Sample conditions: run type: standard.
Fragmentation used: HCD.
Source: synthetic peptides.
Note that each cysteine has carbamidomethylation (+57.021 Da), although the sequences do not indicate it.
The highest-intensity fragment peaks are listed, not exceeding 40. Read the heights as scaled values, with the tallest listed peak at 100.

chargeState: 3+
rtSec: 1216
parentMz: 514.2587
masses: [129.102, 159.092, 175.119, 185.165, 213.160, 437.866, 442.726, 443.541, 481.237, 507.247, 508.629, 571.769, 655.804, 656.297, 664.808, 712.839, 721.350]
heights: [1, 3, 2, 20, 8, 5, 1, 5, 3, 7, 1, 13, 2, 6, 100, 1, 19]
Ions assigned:
175.119  y1 +R
442.726  y7++
507.247  y8++ +E
571.769  y9++ +E
664.808  y10++ +W
443.541  y10+++
721.350  y11++ +L
481.237  y11+++
213.160  b2 +VL
655.804  y10-H2O++
656.297  y10-NH3++
712.839  y11-NH3++
185.165  a2
159.092  imm(W)
Candidate: VLWEERNTSNHR
Assignment confidence: high
Molecular formula: C65H101N23O21
Theoretical neutral mass: 1539.7542 Da
Observed mass: 1539.754 Da
Order not shown by the fragments: R6-H11